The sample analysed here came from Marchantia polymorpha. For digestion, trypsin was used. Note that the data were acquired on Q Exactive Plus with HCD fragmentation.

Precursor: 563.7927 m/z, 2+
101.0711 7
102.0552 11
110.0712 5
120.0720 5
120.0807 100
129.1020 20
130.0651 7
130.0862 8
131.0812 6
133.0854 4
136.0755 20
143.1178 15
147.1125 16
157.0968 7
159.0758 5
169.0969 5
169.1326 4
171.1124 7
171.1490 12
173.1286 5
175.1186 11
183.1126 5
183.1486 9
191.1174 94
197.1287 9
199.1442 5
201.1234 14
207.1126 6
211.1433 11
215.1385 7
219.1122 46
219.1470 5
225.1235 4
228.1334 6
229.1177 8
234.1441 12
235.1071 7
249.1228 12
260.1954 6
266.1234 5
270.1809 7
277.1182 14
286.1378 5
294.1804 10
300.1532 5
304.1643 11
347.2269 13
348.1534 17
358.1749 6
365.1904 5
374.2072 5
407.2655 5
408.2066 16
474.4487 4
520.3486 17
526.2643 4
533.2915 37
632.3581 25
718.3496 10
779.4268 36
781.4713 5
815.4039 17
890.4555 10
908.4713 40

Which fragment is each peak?
- immonium E, 102.06
- immonium F, 120.08
- y1-H2O, 129.10
- y1-NH3, 130.09
- y1, 147.11
- int VG, 157.10
- int LS-CO, 173.13
- int LS-H2O, 183.11
- a2, 191.12
- int LS, 201.12
- b2, 219.11
- y2, 234.14
- int FE-CO, 249.12
- int FE, 277.12
- int VGE, 286.14
- int GEL, 300.15
- int FVG, 304.16
- y3, 347.23
- b3, 348.15
- y5, 533.29
- y6, 632.36
- y7, 779.43
- y8-H2O, 890.46
- y8, 908.47

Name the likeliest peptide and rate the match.
1. AFEFVGELSK	very strong

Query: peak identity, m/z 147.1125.
The ion observed at m/z 147.1125 is y1. It represents the last residue (K), charge 1+.

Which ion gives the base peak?
The ion observed at m/z 120.0807 is immonium F. It represents the immonium ion of phenylalanine.